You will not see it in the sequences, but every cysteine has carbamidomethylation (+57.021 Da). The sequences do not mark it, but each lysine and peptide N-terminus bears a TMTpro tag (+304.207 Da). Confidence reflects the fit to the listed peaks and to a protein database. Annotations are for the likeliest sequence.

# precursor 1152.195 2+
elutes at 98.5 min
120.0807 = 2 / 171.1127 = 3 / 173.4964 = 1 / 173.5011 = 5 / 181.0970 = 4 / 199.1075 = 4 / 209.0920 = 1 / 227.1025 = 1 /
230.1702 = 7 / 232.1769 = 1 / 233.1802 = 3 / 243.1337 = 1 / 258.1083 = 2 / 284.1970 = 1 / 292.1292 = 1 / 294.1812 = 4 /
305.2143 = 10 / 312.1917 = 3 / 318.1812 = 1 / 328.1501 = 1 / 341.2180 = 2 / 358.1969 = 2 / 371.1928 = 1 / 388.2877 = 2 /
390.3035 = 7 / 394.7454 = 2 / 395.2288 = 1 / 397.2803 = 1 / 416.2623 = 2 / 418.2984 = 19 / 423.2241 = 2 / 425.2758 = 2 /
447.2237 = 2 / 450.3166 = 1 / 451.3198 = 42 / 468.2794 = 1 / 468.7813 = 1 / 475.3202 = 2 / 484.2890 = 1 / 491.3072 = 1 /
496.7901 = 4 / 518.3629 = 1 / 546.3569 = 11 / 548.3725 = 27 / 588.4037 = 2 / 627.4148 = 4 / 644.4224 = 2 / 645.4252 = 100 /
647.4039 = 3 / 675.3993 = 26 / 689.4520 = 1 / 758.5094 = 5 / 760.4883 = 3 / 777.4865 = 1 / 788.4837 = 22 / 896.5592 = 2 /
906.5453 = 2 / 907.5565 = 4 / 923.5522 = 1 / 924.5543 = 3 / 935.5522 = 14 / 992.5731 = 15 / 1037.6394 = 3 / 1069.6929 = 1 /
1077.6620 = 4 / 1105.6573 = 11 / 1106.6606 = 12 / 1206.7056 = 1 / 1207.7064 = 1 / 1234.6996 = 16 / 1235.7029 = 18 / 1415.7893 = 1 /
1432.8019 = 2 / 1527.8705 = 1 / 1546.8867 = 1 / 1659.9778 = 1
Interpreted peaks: 451.3198 (y1), 548.3725 (y2), 645.4252 (y3), 758.5094 (y4), 1069.6929 (y7), 418.2984 (b1), 546.3569 (b2), 675.3993 (b3), 788.4837 (b4), 935.5522 (b5), 992.5731 (b6), 1105.6573 (b7), 1234.6996 (b8), 1432.8019 (b10), 627.4148 (y3-18), 1527.8705 (b11-18), 390.3035 (a1), 518.3629 (a2), 647.4039 (a3), 760.4883 (a4), 907.5565 (a5), 1077.6620 (a7), 1206.7056 (a8), 171.1127 (GL internal), 181.0970 (PT-18 internal), 199.1075 (PT internal), 209.0920 (EP-18 internal), 227.1025 (EP internal), 243.1337 (EL internal), 258.1083 (QE internal), 294.1812 (PTI-18 internal), 312.1917 (PTI internal), 318.1812 (LFG internal), 328.1501 (EPT internal), 371.1928 (QEL internal), 425.2758 (PTII internal), 447.2237 (ELFG internal), 120.0807 (Imm-F), 305.2143 (tag ion), 1106.6606 (b7 iso1), 1207.7064 (a8 iso1), 1235.7029 (b8 iso1)
Hits:
1. LQELFGLEPTIIPPK - 0.99
PTMs: only the fixed ones; Formula: C97[13C]14H181N19[15N]4O28; Monoisotopic mass: 2302.3798 Da; Bond coverage: 13 of 14; Measured neutral mass: 2302.375 Da; Residues whose order the peaks leave open: P9-T10

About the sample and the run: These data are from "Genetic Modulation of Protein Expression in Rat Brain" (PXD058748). Source species: Rattus norvegicus. Recorded for this sample: material: whole brain. Protein digestion was performed with trypsin. Peptides were fragmented with HCD and the spectra were recorded on Orbitrap Fusion.